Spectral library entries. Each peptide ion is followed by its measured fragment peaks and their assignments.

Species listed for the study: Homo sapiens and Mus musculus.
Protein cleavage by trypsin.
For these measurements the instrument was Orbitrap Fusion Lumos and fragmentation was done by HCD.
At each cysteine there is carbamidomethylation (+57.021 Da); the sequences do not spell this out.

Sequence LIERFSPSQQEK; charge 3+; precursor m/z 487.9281
618.3040   999 y10^2+
674.8459   681 y11^2+
199.1806   429 a2
716.3569   244 y6
479.2615   230
609.2986   168 y10-18^2+
746.4190   145 b6
358.6826   131 y6^2+
536.2827   127
520.2517   97 int. ERFS
633.3351   93
666.3388   93 y11-17^2+
553.7830   76 y9^2+
147.1129   71 y1
665.8413   69 y11-18^2+
227.1756   66 b2
832.3942   60
750.4136   54
718.4247   54 a6
1089.4943   52
960.4509   52
276.1557   50 y2
359.7164   48
387.1877   47 y3-17
258.1451   43 y2-18
532.2727   42 y4
316.2003   40
945.4777   39
404.2142   38 y3
659.3871   37 b5
187.1442   36
386.2035   35 y3-18
512.3193   34 b4
261.1561   33
395.2287   33
628.3551   32
178.2798   32
515.2467   32 y4-17
950.4559   31 y8
704.3362   30
728.4086   29 b6-18
450.2459   28
803.3890   28 y7
1202.5743   27
1073.5338   26
502.2417   23
542.9731   23
209.0921   23
628.0210   22
697.3665   22
514.2622   22 y4-18
649.3668   21
492.2559   21
286.1514   21 int. ER
698.3475   20 y6-18
600.7886   20
269.1246   18
377.2187   18
240.1346   18
570.2518   17 int. PSQQE
399.2353   17 int. IER
817.4205   17
310.1402   17
644.9184   17
605.3408   17
208.1082   17
631.3925   17 a5
657.3334   16
258.1087   16 int. QE
389.2150   16
569.3082   16
699.3347   16 y6-17
441.2091   16 int. PSQQ
932.4548   15 y8-18
1061.4983   15
407.6960   15
537.2769   15
226.1189   14
629.2879   14
811.4066   14
423.2244   13
686.3263   13
615.3250   13
644.7180   12
812.3917   12
373.7140   12 b6^2+
433.2191   12 int. ERF
372.1878   12
181.0973   12
1107.5095   12
407.7319   11
422.2385   11 b7^2+
412.6616   11
185.0923   11 int. SP
638.2198   11
676.3419   11
849.4193   11
563.3300   11
480.7301   11
814.3843   11
Reliability: high

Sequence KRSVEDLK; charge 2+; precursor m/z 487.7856
715.3729   999 b6
260.1971   547 y2
828.4566   212 b7
147.1129   207 y1
559.3200   131
186.1239   126
687.3779   122
532.2549   109
178.2787   103
786.4462   76
670.3515   63
478.7792   60 precursor-18^2+
761.3600   54
600.3461   54 b5
270.1451   48
698.3469   47 b6-17
744.3365   47
189.0870   44
161.0921   41
846.4676   41 y7
242.1865   40 y2-18
633.3020   39
358.1908   39 b6^2+
400.7354   38
479.2737   34 precursor-17^2+
214.1187   34
359.2400   33
414.7338   33 b7^2+
800.4595   32 a7
870.4107   27
743.3495   26
697.3607   26 b6-18
374.2395   23
228.1346   23
423.7381   22 y7^2+
375.2241   21 y3
275.1718   20
243.1706   19 y2-17
873.4766   19
845.4818   19
643.3901   19
690.3651   18 y6
344.1948   16
471.3069   16 b4
156.0771   16
257.1631   15
307.1438   15
504.2667   15 y4
531.7557   15
285.2033   14 b2
725.3379   14
852.4012   13
617.3730   13
159.1131   13
335.0993   13
435.2043   13
169.0973   13
425.8058   12
268.1774   12 b2-17
414.5925   12
932.9373   12
255.0179   12
396.1903   12
434.7506   11
141.1029   11
532.5085   11
372.1819   11
584.6556   11
272.6075   10
334.5939   10
399.4822   10
828.3773   10
587.2762   10
540.0663   10
Reliability: high